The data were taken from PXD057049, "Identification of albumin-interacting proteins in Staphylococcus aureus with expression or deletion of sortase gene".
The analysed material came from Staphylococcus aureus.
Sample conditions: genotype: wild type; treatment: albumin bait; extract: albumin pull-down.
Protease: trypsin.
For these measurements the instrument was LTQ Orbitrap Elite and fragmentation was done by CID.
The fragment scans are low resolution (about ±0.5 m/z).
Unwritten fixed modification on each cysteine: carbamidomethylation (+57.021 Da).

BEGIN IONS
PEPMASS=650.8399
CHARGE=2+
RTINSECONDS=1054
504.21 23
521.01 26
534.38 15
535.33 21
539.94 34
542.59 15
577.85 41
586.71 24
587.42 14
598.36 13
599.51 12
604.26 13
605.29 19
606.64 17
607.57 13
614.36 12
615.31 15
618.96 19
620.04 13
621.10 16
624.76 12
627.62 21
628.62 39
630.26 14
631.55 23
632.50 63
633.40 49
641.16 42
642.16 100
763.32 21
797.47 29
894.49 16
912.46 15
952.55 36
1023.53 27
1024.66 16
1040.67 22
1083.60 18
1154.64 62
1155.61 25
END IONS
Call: FLKDRYEAMK
Probability: 99%
Other candidates: -
Chemical formula: C59H93N15O16S | Theoretical neutral mass: 1299.6645 Da | Precursor mass error: +0.5 ppm | Share of listed intensity explained: 39% | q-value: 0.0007 | Source protein: Probable malate:quinone oxidoreductase 2 (mqo2, P65424) | Location: 127-136 | Protein's organism: Staphylococcus aureus | Observed mass: 1299.665 Da | Residues whose order the peaks leave open: F1-L2, R5-E7
Fragment matches: 504.21 [b4], 521.01 [y8++], 642.16 [prec-H2O++], 797.47 [y6], 894.49 [y7-H2O], 912.46 [y7], 952.55 [b7], 1023.53 [b8], 1024.66 [b8 isotope], 1040.67 [y8], 1154.64 [b9], 1155.61 [b9 isotope]